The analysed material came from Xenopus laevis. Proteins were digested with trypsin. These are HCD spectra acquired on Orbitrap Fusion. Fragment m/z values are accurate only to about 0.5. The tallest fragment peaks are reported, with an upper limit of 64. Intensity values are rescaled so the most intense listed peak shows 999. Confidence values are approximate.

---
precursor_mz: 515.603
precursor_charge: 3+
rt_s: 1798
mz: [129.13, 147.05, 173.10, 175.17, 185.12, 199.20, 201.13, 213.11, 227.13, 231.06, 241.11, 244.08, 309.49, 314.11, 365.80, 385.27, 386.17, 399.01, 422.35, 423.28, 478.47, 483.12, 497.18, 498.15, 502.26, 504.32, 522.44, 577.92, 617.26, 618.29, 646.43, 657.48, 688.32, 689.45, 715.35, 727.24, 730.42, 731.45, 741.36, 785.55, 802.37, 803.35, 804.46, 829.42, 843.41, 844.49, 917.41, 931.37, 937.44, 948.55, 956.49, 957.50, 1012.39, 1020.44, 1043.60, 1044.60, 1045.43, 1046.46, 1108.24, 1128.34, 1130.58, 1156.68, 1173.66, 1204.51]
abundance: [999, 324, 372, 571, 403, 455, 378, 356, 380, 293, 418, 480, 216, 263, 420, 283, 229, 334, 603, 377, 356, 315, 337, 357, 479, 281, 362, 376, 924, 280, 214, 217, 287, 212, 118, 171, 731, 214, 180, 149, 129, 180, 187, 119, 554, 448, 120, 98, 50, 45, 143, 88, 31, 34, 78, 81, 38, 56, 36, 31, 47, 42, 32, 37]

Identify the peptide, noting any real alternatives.
EEDQSLLLDQAKR
How sure: probable
Close rivals: EEDQSILLDQAKR - unlikely

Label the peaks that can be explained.
175.17: y1 | 502.26: y4 | 617.26: y5 | 309.49: y5^2+ | 730.42: y6 | 365.80: y6^2+ | 843.41: y7 | 422.35: y7^2+ | 956.49: y8 | 231.06: a2 | 522.44: y9^2+ or b9^2+ | 618.29: y5 isotope | 731.45: y6 isotope | 957.50: y8 isotope

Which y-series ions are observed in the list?
y1, y4, y5, y6, y7 and y8.

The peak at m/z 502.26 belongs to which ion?
Identity of m/z 502.26: y4 - the last 4 residues (QAKR), charge 1+.